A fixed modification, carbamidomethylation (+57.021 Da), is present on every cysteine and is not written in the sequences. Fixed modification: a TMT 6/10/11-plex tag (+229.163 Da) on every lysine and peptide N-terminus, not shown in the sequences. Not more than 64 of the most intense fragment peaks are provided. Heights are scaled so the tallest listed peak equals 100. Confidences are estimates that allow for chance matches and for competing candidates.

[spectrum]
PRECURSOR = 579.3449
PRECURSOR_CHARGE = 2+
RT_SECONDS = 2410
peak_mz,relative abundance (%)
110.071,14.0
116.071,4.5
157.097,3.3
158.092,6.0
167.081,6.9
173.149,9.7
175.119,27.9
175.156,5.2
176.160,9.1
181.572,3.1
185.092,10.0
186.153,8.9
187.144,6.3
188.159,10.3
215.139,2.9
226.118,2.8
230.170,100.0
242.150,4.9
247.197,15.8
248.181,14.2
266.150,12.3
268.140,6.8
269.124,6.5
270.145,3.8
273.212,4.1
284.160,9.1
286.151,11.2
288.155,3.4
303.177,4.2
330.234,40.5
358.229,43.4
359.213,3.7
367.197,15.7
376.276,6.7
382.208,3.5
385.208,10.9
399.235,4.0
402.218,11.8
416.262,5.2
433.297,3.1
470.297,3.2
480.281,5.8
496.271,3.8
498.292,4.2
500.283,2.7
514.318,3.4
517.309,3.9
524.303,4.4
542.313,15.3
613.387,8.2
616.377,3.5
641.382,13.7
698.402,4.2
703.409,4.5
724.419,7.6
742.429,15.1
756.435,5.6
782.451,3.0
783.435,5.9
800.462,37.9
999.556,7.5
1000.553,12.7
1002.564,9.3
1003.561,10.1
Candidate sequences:
1) QPSVTLQR: 0.99
Mods: only the fixed ones | Chemical formula: C47[13C]4H89N14[15N]O15 | Error: -1.3 ppm | Intensity explained: 62% | Bond coverage: 7 of 7 | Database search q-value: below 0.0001 | Measured neutral mass: 1156.675 Da | Order not shown by the fragments: none
Annotated peaks: 175.119 = y1 | 303.177 = y2 | 416.262 = y3 | 517.309 = y4 | 616.377 = y5 | 703.409 = y6 | 800.462 = y7 | 358.229 = b1 | 542.313 = b3 | 641.382 = b4 | 742.429 = b5 | 158.092 = y1-17 | 286.151 = y2-17 | 399.235 = y3-17 | 500.283 = y4-17 | 782.451 = y7-18 | 783.435 = y7-17 | 524.303 = b3-18 | 724.419 = b5-18 | 330.234 = a1 | 514.318 = a3 | 613.387 = a4 | 266.150 = internal PSV-18 | 270.145 = internal SVT-18 | 284.160 = internal PSV | 288.155 = internal SVT | 385.208 = internal PSVT | 498.292 = internal PSVTL | 230.170 = intact tag

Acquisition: Biological source: Mus musculus. Recorded for this sample: strain: C57BL/6J background; material: hippocampus; time: postnatal day 20; extract: total proteome (phospho-enrichment flow-through), high-pH reversed-phase fraction; tmt mix: 5 control and 5 Ndr1/2 double knockout hippocampi; fraction: high-pH fraction 4. Digested with trypsin. The peptide ions were fragmented by HCD; the mass spectrometer was Orbitrap Eclipse.